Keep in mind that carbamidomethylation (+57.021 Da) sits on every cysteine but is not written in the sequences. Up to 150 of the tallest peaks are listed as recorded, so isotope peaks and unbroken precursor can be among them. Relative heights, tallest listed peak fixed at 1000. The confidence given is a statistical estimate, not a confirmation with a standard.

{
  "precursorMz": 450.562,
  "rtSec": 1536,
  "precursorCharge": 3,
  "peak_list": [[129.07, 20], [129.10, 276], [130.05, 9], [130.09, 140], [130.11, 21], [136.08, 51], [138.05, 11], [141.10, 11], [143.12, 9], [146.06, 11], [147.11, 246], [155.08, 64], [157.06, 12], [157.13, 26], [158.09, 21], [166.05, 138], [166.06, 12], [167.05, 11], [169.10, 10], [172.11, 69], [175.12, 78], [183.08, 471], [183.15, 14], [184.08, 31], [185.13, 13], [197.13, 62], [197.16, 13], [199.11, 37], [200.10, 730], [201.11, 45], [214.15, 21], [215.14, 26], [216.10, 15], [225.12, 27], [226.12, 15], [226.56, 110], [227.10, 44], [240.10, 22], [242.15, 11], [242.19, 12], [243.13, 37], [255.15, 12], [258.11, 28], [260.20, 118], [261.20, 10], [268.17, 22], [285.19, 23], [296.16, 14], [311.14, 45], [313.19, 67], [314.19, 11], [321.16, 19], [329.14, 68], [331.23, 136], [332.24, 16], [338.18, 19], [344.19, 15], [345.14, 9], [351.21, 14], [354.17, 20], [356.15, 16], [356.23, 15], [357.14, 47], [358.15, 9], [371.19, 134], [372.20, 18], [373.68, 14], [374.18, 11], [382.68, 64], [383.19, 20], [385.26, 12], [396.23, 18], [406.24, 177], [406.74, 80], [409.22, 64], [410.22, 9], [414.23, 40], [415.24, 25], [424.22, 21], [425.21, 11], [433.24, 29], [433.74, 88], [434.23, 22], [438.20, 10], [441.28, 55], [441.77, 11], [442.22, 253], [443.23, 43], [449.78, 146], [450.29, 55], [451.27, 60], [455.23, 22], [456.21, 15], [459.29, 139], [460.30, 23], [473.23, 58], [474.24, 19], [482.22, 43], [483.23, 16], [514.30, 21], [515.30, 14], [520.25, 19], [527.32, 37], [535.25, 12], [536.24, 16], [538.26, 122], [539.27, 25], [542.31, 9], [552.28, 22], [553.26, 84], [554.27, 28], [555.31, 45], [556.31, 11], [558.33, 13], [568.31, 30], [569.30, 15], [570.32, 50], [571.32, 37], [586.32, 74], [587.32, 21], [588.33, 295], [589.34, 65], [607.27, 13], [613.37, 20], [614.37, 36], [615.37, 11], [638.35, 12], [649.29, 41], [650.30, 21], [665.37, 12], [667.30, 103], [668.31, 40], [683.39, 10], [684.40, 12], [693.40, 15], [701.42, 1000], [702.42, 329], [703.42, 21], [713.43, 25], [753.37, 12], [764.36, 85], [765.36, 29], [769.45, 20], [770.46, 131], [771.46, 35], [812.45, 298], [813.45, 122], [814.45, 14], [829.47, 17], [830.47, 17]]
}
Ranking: {"KNTELPEEAYR": "high"}
Modified residues: none
Molecular formula: C58H92N16O21
Theoretical neutral mass: 1348.6623 Da
Intensity explained: 13%
Backbone bonds with an ion: 9 of 10
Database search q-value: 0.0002
Neutral mass: 1348.664 Da
Peaks accounted for: Imm-Y = 136.08, y1-NH3+ = 158.09, y1+ = 175.12, b2-NH3+ = 226.12, y2-NH3+ = 321.16, y2+ = 338.18, b3+ = 344.19, y6-H2O++ = 373.68, y6-H2O++ isotope = 374.18, y6++ = 382.68, y6++ isotope = 383.19, y3+ = 409.22, b4-H2O+ = 455.23, b4-NH3+ = 456.21, b4+ = 473.23, b4+ isotope = 474.24, y4-H2O+ = 520.25, y4+ = 538.26, y4+ isotope = 539.27, y9++ = 554.27, a5+ = 558.33, b5-H2O+ = 568.31, b5-NH3+ = 569.30, b5+ = 586.32, b5+ isotope = 587.32, y5-H2O+ = 649.29, y5-H2O+ isotope = 650.30, b6-H2O+ = 665.37, y5+ = 667.30, y5+ isotope = 668.31, y6+ = 764.36, y6+ isotope = 765.36
Probable second peptide in the scan: AQLEQAIK, 2+, precursor 450.76. Ions: y1+ = 147.11, b2+ = 200.10, y2+ = 260.20, b3+ = 313.19, y3+ = 331.23, y4+ = 459.29, y5+ = 588.33, y6+ = 701.42, y7+ = 829.47

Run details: Species: Fervidobacterium pennivorans DSM 9078. Sample details: strain: DSM 9078; genome: CP003260. The peptides result from digestion with trypsin. Note that the instrument was Orbitrap Exploris 480.